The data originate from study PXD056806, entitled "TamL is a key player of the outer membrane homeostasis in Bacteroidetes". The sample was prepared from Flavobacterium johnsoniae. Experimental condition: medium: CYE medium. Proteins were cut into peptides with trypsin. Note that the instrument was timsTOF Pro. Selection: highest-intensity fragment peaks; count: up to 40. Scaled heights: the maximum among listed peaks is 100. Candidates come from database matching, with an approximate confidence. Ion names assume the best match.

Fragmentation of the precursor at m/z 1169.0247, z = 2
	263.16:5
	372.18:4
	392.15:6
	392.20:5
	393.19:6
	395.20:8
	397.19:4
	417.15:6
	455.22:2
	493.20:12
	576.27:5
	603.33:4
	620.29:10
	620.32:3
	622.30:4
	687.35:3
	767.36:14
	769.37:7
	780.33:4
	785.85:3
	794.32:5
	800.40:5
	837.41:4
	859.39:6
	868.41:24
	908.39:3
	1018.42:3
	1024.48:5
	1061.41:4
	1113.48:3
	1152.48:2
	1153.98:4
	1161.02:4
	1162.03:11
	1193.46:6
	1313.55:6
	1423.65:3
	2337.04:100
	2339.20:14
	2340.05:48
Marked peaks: b3 = 372.18, y3 = 392.20, b4-H2O = 455.22, b5 = 620.29, y6 = 767.36, b6 = 780.33, y14^2 = 859.39, y7 = 868.41, b7 = 908.39, b8-H2O = 1018.42, y9 = 1024.48, b10 = 1313.55, parent = 2337.04
Shortlist:
* EIETFC[Carbamidomethyl]QQNYGVTFPMMNK: 90%
Modified residues: carbamidomethylation on C6; Monoisotopic mass: 2336.0276 Da; Error: +3.1 ppm; Explained intensity: 50%; Bonds covered: 8 of 18; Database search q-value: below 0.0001; Stretches of unproven order: E1-E3, T4-F5, Q8-Y10, G11-V12, F14-M16, M17-K19